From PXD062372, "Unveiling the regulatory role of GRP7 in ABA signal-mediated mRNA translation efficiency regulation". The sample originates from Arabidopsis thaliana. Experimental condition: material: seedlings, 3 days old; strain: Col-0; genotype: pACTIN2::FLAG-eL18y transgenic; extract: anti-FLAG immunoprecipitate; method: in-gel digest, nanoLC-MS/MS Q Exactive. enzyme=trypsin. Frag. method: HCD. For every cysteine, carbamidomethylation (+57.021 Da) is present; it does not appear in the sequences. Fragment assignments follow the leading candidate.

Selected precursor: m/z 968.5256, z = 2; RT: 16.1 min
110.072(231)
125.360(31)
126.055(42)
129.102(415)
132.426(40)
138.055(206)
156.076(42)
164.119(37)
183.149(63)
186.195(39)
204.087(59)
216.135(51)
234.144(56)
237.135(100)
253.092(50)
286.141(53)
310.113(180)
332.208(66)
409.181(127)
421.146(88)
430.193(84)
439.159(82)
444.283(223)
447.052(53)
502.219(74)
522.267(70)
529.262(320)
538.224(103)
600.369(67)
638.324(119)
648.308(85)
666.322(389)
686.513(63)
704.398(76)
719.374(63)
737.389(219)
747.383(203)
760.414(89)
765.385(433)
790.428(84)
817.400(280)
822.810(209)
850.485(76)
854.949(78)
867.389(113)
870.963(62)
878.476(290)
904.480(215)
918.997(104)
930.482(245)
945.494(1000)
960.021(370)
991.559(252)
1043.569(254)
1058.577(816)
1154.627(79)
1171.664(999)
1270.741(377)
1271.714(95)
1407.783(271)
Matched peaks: 234.14 y(2) +SK | 444.28 y(4) +PL | 760.41 y(6) +CR | 945.49 y(8) +GQ | 1058.58 y(9) +I | 1171.66 y(10) +I | 1270.74 y(11) +V | 1407.78 y(12) +H | 704.40 y(12)^2 | 790.43 y(14)^2 +GD | 854.95 y(15)^2 +E | 919.00 y(16)^2 +K | 529.26 b(5) | 666.32 b(6) +H | 765.39 b(7) +V | 878.48 b(8) +I | 991.56 b(9) +I | 129.10 y(1)-18 | 216.14 y(2)-18 | 1154.63 y(10)-17 | 648.31 b(6)-18 | 747.38 b(7)-18 | 638.32 a(6) | 850.49 a(8) | 960.02 precursor-17^2 | 237.14 int(HV) | 253.09 int(DH) | 310.11 int(GDH) | 409.18 int(GDHV) | 430.19 int(KEGD) | 439.16 int(EGDH) | 502.22 int(GQCR) | 110.07 Imm-H
Candidates:
1. VKEGDHVIIGQCRPLSK | 99%
Formula: C83H142N26O25S
Theoretical neutral mass: 1935.0360 Da
Error: +0.3 ppm
Backbone bonds with an ion: 11 of 16
Organism: Arabidopsis thaliana
Precursor neutral mass: 1935.037 Da
Residues whose order the peaks leave open: G4-D5, G10-Q11, C12-R13, P14-L15, S16-K17